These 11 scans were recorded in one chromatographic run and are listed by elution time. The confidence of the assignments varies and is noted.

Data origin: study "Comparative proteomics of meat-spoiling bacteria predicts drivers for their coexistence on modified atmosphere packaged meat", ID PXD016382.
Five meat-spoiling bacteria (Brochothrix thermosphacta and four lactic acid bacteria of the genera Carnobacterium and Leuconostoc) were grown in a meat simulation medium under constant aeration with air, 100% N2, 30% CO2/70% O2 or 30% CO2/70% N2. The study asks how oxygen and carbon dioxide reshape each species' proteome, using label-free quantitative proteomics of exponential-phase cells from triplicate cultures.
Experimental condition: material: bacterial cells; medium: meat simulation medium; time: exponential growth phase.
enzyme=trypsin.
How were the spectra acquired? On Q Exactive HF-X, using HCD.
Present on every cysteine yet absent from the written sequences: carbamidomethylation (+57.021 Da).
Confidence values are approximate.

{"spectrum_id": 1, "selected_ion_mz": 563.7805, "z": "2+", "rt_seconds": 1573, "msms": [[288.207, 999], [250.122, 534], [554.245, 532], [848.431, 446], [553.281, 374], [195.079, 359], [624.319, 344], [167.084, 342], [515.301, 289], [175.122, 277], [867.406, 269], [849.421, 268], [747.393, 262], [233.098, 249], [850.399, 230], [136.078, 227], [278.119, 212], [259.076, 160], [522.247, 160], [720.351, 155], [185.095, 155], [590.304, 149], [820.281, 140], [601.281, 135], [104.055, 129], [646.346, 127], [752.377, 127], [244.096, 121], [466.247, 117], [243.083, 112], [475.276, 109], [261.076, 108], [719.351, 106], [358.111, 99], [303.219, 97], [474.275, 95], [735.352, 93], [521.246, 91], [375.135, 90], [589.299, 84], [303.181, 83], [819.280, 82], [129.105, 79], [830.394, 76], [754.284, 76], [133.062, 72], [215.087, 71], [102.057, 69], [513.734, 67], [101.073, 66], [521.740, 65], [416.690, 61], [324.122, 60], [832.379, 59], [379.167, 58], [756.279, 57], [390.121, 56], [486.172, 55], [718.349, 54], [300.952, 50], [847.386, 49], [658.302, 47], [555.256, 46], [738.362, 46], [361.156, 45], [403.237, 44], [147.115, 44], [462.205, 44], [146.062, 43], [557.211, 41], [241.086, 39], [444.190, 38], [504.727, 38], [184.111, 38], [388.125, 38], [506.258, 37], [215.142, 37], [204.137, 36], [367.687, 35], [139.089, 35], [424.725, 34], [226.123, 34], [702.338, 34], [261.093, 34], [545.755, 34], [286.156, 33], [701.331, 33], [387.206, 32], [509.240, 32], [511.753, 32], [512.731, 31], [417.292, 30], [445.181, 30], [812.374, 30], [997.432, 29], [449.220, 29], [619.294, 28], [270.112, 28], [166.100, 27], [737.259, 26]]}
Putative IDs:
1. NYTTMPDRK at M+1 (confidence 95%)
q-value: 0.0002
Annotated peaks:
147.115: y1
303.219: y2
515.301: y4
646.346: y5
747.393: y6
424.725: y7^2
506.258: y8^2
278.119: b2
379.167: b3
129.105: y1-18
261.093: b2-17
361.156: b3-18
462.205: b4-18
250.122: a2
445.181: int TMPD
104.055: imm M
136.078: imm Y

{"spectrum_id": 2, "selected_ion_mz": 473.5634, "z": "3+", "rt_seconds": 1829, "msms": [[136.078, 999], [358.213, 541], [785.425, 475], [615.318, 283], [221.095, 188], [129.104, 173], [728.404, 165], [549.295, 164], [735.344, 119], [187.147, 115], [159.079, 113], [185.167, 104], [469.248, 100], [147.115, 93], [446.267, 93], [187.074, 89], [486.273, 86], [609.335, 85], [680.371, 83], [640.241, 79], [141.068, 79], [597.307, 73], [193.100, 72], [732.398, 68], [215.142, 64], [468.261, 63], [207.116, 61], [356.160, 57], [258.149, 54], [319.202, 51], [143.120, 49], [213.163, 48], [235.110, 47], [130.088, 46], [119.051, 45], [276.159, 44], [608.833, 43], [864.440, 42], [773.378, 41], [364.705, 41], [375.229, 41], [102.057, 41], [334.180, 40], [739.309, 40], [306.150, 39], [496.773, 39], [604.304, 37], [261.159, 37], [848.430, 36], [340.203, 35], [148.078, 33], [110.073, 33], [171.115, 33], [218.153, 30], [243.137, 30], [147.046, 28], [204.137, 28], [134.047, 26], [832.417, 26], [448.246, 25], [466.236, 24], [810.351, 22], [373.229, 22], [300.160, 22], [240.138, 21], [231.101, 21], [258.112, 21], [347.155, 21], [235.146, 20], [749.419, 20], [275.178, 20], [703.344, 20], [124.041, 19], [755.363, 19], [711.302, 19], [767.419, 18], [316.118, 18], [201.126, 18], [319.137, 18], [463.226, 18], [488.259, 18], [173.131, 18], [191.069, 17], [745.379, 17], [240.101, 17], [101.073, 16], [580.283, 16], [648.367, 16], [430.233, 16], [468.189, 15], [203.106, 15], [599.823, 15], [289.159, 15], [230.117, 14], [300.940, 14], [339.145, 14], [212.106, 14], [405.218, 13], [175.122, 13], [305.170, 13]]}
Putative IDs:
1. SNHEN(deam)GVAYAVEK (confidence 95%)
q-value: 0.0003
Annotated peaks:
147.115: y1
276.159: y2
375.229: y3
446.267: y4
609.335: y5
305.170: y5^2
680.371: y6
339.145: b3
468.189: b4
640.241: b6
739.309: b7
810.351: b8
129.104: y1-18
130.088: y1-17
258.149: y2-18
300.160: int AVE
306.150: int AYA
334.180: int VAY
405.218: int VAYA
463.226: int YAVE
102.057: imm E
110.073: imm H
136.078: imm Y

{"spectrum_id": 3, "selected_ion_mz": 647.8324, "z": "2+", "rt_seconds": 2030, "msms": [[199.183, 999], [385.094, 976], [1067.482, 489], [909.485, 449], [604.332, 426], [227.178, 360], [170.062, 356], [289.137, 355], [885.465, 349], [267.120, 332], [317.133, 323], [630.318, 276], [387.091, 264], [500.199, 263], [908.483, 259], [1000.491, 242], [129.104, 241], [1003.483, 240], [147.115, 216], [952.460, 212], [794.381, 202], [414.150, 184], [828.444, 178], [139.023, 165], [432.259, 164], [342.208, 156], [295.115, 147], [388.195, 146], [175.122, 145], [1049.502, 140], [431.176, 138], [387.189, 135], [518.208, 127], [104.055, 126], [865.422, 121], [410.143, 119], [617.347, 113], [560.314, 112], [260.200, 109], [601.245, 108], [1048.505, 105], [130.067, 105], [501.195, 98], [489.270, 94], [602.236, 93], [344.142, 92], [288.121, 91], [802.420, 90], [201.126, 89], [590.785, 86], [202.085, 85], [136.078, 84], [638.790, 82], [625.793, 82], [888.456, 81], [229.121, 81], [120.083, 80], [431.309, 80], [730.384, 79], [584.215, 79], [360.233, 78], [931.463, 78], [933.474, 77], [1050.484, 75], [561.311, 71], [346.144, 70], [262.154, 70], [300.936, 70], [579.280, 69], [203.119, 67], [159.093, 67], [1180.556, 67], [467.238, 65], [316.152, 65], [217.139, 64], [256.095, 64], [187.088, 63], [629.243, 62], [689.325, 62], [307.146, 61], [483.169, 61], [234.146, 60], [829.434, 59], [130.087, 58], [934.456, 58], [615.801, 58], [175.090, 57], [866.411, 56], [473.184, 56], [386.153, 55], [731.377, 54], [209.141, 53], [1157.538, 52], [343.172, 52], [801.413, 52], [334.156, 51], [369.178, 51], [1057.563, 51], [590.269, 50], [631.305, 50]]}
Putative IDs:
1. LLDSAM(ox)SAENVK at M+1 (confidence 99%)
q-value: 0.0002
Annotated peaks:
147.115: y1
360.233: y3
489.270: y4
560.314: y5
794.381: y7
865.422: y8
952.460: y9
1067.482: y10
1180.556: y11
590.785: y11^2
227.178: b2
342.208: b3
129.104: y1-18
130.087: y1-17
630.318: y6-17
730.384: y7-64
888.456: y9-64
934.456: y9-18
1003.483: y10-64
199.183: a2
288.121: int SAE
316.152: int LDS
104.055: imm M

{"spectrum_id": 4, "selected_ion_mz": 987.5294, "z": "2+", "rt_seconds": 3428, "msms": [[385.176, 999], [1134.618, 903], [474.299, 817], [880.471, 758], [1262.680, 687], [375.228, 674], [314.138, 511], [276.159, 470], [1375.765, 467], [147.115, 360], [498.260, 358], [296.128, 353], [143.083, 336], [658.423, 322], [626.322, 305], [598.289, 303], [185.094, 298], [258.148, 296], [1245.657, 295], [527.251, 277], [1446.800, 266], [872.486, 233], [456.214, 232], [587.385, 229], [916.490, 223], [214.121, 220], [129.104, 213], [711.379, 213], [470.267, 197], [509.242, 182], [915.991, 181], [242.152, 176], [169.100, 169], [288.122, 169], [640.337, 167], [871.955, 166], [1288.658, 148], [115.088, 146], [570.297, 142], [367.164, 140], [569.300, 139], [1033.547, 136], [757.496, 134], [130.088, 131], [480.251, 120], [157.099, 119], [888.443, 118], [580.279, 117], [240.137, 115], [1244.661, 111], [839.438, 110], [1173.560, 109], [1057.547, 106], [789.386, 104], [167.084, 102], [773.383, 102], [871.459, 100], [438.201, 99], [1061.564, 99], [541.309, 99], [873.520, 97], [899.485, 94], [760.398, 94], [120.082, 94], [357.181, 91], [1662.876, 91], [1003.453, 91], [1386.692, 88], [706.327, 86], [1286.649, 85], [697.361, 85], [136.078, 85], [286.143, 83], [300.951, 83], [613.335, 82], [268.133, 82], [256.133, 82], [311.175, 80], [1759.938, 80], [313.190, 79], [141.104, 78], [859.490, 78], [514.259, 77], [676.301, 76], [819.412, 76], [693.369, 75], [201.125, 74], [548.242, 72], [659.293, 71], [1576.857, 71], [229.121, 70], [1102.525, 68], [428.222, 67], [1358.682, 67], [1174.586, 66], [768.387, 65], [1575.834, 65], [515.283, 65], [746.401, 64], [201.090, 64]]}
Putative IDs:
1. AAAPSEALQFDDVAIVVEK at M+1 (confidence 99%)
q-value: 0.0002
Annotated peaks:
147.115: y1
276.159: y2
375.228: y3
474.299: y4
587.385: y5
658.423: y6
757.496: y7
1134.618: y10
1262.680: y11
1375.765: y12
1446.800: y13
1575.834: y14
1662.876: y15
1759.938: y16
880.471: y16^2
915.991: y17^2
143.083: b2
214.121: b3
311.175: b4
527.251: b6
598.289: b7
711.379: b8
839.438: b9
129.104: y1-18
130.088: y1-17
258.148: y2-18
1244.661: y11-18
1245.657: y11-17
871.459: y16-18^2
871.955: y16-17^2
509.242: b6-18
580.279: b7-18
693.369: b8-18
115.088: a2
570.297: a7
141.104: int AP-28
157.099: int PS-28
167.084: int PS-18
169.100: int AP
185.094: int PS
201.090: int EA
201.125: int VE-28
229.121: int VE
240.137: int AAP
242.152: int LQ
256.133: int APS
286.143: int DVA
288.122: int SEA
296.128: int PSE-18
313.190: int ALQ
314.138: int PSE
385.176: int APSE
498.260: int PSEAL
626.322: int PSEALQ
120.082: imm F
916.490: y17^2 M+1

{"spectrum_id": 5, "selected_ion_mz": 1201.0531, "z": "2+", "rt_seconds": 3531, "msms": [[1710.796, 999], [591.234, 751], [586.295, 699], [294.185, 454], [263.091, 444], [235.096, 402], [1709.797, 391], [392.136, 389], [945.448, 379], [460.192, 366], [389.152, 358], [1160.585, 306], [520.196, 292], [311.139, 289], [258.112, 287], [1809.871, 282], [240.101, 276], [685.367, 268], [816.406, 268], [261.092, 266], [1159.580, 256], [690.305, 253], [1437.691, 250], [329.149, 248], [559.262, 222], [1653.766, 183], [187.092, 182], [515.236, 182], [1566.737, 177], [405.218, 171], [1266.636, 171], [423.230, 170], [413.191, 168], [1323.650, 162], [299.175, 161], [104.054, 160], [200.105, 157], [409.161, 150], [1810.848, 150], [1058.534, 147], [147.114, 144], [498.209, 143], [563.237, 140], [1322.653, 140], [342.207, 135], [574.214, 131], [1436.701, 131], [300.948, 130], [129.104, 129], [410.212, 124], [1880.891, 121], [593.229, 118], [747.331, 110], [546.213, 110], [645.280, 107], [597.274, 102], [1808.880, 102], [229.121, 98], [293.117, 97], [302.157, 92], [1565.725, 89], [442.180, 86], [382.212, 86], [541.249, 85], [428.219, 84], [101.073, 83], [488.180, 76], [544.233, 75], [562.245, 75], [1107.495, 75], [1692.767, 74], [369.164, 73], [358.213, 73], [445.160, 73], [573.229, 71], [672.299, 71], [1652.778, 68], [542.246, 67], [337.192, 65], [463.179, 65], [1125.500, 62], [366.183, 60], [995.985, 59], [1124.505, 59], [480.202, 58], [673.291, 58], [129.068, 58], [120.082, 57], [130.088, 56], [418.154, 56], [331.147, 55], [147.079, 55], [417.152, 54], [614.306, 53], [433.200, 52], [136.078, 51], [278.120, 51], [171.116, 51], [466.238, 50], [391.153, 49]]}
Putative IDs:
1. MMEQAVGSENYTIEMVYEFK at M+2 (confidence 80%)
2. MMEQAVGSEN(deam)YTIEMVYEFK at M+1 (confidence 15%)
Either deamidation, or the instrument picked a heavier isotope.
Annotated peaks (first sequence):
147.114: y1
294.185: y2
423.230: y3
586.295: y4
685.367: y5
816.406: y6
945.448: y7
1058.534: y8
1159.580: y9
1322.653: y10
1436.701: y11
1565.725: y12
1652.778: y13
1709.797: y14
1808.880: y15
263.091: b2
392.136: b3
520.196: b4
591.234: b5
690.305: b6
747.331: b7
129.104: y1-18
130.088: y1-17
405.218: y3-18
1692.767: y14-17
573.229: b5-18
574.214: b5-17
672.299: b6-18
235.096: a2
563.237: a5
171.116: int AV
200.105: int QA
240.101: int EQ-18
258.112: int EQ
261.092: int ME
278.120: int NY
293.117: int YE
299.175: int QAV
311.139: int EQA-18
329.149: int EQA
389.152: int MEQ
428.219: int EQAV
460.192: int MEQA
101.073: imm Q
104.054: imm M
120.082: imm F
136.078: imm Y
1160.585: y9 M+1
1323.650: y10 M+1
1566.737: y12 M+1
1710.796: y14 M+1
1809.871: y15 M+1

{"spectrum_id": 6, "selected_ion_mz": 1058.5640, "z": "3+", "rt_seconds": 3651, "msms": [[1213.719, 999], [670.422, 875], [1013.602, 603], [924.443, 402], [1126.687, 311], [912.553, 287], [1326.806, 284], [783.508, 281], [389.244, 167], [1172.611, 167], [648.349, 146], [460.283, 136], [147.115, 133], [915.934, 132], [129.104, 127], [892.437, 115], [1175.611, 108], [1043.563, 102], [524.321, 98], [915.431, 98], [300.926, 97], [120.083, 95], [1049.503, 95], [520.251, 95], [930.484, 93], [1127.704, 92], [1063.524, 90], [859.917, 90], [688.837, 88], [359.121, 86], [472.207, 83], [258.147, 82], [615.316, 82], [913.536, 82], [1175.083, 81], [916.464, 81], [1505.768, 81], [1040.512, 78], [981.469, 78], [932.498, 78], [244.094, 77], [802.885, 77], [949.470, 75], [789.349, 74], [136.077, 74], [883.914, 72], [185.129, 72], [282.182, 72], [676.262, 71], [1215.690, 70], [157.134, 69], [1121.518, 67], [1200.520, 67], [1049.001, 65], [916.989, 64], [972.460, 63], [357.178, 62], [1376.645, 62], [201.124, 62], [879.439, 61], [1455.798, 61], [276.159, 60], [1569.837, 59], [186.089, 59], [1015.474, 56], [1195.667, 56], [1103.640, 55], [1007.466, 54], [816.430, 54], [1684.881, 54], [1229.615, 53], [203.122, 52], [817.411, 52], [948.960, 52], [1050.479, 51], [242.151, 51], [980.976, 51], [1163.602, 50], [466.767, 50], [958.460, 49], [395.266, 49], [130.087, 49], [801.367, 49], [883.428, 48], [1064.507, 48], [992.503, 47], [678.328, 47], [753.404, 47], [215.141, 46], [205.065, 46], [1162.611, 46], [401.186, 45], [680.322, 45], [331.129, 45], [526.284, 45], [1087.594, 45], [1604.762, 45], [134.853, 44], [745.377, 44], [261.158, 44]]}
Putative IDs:
1. LASTMKPTN(deam)LEGMLDNEISLTELPLALEK at M+1 (confidence 45%)
2. LASTMKPTNLEGMLDN(deam)EISLTELPLALEK at M+1 (confidence 40%)
3. LASTMKPTNLEGMLDNEISLTELPLALEK at M+2 (confidence 5%)
Either deamidation, or the instrument picked a heavier isotope.
Annotated peaks (first sequence):
147.115: y1
276.159: y2
389.244: y3
460.283: y4
670.422: y6
783.508: y7
912.553: y8
1013.602: y9
1126.687: y10
1213.719: y11
1326.806: y12
185.129: b2
129.104: y1-18
130.087: y1-17
258.147: y2-18
1163.602: y21-17^2
915.431: b17-17^2
157.134: a2
201.124: int IS
215.141: int LT
244.094: int NE
282.182: int PLA
357.178: int NEI
472.207: int LDNE
915.934: b17-17^2 M+1

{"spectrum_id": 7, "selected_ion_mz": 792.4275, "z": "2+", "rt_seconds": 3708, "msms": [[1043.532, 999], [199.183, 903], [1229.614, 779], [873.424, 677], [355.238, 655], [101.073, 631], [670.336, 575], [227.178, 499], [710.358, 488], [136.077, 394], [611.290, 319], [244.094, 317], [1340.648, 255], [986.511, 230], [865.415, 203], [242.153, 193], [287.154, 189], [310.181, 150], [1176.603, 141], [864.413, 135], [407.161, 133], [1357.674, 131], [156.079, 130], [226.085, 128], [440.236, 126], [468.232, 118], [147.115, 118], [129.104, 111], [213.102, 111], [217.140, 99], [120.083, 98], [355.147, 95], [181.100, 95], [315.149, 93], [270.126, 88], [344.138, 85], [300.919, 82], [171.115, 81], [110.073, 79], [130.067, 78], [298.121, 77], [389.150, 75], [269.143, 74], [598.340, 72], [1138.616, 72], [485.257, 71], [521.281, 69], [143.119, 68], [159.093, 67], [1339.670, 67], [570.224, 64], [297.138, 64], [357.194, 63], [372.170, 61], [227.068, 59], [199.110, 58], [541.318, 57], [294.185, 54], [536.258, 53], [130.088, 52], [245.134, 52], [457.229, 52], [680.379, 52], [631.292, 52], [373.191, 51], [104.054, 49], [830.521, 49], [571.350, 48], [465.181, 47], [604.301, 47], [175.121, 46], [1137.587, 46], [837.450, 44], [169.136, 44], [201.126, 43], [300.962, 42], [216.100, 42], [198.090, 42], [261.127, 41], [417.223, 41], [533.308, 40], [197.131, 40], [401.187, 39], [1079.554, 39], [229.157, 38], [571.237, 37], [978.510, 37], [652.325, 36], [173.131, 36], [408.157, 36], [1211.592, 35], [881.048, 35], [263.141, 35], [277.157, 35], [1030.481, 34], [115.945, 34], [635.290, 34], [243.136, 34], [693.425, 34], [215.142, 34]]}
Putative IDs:
1. IIQWGLYVN(-nh3)GFYK (confidence 70%)
Annotated peaks:
147.115: y1
310.181: y2
611.290: y5
710.358: y6
873.424: y7
986.511: y8
1043.532: y9
1229.614: y10
1357.674: y11
227.178: b2
355.238: b3
541.318: b4
598.340: b5
129.104: y1-18
130.088: y1-17
1340.648: y11-17
199.183: a2
143.119: int GL-28
171.115: int GL
242.153: int IQ
263.141: int YV
277.157: int LY
287.154: int QW-28
315.149: int QW
357.194: int WGL
372.170: int QWG
401.187: int VN(-nh3)GF
465.181: int N(-nh3)GFY
485.257: int IQWG
101.073: imm Q
120.083: imm F
136.077: imm Y
159.093: imm W

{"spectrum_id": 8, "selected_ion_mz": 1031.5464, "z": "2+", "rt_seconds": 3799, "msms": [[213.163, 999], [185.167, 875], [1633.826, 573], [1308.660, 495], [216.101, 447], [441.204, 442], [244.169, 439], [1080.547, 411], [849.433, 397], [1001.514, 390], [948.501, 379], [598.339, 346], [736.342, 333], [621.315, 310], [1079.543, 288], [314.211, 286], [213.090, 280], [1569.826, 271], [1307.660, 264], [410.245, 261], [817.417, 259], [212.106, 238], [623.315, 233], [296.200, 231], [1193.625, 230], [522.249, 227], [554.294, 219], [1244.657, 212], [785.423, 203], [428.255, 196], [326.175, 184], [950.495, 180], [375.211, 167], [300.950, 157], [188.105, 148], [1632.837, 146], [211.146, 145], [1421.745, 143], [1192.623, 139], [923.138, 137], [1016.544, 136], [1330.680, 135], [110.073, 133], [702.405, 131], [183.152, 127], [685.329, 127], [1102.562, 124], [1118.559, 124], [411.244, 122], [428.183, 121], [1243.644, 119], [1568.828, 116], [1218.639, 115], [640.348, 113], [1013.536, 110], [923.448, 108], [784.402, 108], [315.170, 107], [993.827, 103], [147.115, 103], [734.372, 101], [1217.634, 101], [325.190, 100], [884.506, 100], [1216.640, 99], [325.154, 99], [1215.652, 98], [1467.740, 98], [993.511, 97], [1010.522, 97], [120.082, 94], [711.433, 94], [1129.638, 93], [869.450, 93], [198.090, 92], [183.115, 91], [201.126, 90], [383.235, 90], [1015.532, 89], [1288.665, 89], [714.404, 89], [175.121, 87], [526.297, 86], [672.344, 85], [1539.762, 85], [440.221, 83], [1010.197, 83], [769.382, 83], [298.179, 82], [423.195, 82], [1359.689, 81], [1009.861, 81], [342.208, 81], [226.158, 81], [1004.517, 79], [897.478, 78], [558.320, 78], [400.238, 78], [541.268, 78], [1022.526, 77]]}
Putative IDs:
1. IVTNPDIDLMVLDVM(ox)MPK at M+2 (confidence 95%)
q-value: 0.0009
Annotated peaks:
147.115: y1
244.169: y2
375.211: y3
522.249: y4
621.315: y5
736.342: y6
849.433: y7
948.501: y8
1079.543: y9
1192.623: y10
1307.660: y11
1632.837: y14
213.163: b2
314.211: b3
428.255: b4
226.158: y2-18
672.344: y6-64
884.506: y8-64
1568.828: y14-64
296.200: b3-18
410.245: b4-18
623.315: b6-17
1421.745: b13-18
185.167: a2
315.170: int VTN
326.175: int PDI
342.208: int IDL
428.183: int TNPD
440.221: int NPDI
441.204: int PDID
685.329: int PDIDLM
1080.547: y9 M+1
1193.625: y10 M+1
1308.660: y11 M+1
1569.826: y14-64 M+1

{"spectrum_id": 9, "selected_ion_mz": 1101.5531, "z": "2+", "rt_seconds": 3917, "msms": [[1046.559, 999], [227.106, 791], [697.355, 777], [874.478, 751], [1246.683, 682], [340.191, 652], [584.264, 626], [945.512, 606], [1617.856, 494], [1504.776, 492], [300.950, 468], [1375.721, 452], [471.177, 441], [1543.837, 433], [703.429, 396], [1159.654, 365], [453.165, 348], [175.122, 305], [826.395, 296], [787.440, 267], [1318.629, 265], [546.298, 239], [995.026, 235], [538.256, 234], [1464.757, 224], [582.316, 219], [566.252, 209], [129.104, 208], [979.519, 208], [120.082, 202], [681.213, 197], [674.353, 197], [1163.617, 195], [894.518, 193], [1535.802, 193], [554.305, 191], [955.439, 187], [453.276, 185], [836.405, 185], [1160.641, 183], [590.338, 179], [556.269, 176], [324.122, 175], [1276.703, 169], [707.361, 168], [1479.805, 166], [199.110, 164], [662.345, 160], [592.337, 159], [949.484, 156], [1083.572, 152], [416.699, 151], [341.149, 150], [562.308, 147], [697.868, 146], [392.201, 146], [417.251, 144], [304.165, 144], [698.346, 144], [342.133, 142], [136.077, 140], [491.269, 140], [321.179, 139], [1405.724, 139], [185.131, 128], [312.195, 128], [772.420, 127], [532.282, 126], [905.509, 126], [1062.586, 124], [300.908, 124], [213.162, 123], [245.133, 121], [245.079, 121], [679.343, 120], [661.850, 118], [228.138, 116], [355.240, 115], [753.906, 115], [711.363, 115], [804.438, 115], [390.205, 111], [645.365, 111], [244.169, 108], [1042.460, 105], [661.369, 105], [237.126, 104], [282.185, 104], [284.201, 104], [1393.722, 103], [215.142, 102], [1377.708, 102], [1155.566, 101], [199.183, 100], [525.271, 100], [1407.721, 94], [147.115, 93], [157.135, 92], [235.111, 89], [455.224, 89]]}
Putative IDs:
1. EDPEILEESLTASLQEIER at M+1 (confidence 90%)
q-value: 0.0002
Annotated peaks:
175.122: y1
304.165: y2
417.251: y3
546.298: y4
674.353: y5
787.440: y6
874.478: y7
945.512: y8
1046.559: y9
1159.654: y10
1246.683: y11
1375.721: y12
1504.776: y13
1617.856: y14
245.079: b2
342.133: b3
471.177: b4
584.264: b5
697.355: b6
826.395: b7
955.439: b8
1042.460: b9
1155.566: b10
324.122: b3-18
453.165: b4-18
566.252: b5-18
679.343: b6-18
556.269: a5
340.191: int PEI
453.276: int PEIL
711.363: int PEILEE

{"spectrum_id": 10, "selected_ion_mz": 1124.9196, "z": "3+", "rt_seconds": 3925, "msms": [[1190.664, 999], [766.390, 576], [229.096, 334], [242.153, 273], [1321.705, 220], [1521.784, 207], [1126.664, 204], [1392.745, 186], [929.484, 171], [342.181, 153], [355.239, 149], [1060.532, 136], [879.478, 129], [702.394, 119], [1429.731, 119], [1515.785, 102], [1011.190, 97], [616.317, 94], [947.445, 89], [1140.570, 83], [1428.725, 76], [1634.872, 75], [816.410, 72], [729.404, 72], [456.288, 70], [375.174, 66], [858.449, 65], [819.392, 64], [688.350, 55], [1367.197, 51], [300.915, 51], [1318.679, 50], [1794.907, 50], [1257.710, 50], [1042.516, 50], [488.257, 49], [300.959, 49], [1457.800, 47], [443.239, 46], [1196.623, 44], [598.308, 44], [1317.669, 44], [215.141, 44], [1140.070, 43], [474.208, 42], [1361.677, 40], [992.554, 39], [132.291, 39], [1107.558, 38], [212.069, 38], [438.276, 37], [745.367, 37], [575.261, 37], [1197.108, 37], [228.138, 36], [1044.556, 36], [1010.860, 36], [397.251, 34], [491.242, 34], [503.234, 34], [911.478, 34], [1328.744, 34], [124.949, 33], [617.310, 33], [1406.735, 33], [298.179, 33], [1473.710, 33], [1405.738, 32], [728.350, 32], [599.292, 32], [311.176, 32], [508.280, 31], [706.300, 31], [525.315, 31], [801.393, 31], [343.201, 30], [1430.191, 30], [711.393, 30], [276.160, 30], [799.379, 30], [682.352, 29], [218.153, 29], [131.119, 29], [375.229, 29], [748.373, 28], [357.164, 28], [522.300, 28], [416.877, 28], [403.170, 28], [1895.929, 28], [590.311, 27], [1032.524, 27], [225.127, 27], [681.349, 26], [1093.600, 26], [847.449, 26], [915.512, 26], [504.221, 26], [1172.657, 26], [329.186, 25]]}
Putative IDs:
1. NNIPTVVNQIGGSLTVYFSERPIFNYDDAK at M+1 (confidence 60%)
Annotated peaks:
218.153: y2
801.393: y13^2
1140.070: y20^2
1317.669: y23^2
1367.197: y24^2
1515.785: y27^2
1010.860: y27^3
229.096: b2
342.181: b3
212.069: b2-17
1011.190: y27^3 M+1
1140.570: y20^2 M+1

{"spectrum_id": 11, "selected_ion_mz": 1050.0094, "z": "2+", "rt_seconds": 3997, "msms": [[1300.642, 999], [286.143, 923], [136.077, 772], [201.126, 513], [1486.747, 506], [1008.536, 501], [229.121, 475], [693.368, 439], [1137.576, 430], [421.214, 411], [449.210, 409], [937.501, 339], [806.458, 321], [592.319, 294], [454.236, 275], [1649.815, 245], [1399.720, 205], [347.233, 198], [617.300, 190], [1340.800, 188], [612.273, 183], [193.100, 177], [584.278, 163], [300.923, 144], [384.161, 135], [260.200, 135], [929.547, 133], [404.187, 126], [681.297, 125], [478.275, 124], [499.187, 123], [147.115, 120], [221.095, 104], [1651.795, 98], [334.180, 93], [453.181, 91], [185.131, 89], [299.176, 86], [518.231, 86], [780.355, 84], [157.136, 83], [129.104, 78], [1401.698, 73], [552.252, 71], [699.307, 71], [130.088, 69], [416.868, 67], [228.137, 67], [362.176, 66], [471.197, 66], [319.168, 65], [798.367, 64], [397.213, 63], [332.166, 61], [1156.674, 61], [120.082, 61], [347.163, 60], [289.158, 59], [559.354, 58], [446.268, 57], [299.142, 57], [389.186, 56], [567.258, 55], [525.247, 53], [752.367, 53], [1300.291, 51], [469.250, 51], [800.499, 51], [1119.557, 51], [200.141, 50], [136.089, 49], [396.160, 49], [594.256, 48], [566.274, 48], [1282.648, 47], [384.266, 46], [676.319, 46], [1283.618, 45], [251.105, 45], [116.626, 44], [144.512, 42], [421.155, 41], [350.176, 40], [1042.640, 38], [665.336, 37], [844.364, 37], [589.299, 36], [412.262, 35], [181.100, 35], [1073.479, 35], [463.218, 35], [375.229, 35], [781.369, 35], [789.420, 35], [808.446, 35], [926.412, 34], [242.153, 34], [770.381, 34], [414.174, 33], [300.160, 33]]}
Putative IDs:
1. DIGYYSVYEAMLTNMSLK at M+1 (confidence 99%)
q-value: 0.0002
Annotated peaks:
147.115: y1
260.200: y2
347.233: y3
478.275: y4
592.319: y5
693.368: y6
806.458: y7
937.501: y8
1008.536: y9
1137.576: y10
1300.642: y11
1399.720: y12
1486.747: y13
1649.815: y14
229.121: b2
286.143: b3
449.210: b4
612.273: b5
699.307: b6
129.104: y1-18
130.088: y1-17
789.420: y7-17
1119.557: y10-18
1283.618: y11-17
681.297: b6-18
201.126: a2
421.214: a4
584.278: a5
193.100: int GY-28
221.095: int GY
251.105: int YS
332.166: int MSL
334.180: int IGY
350.176: int YSV
384.161: int GYY
396.160: int YYS-18
414.174: int YYS
471.197: int GYYS
136.077: imm Y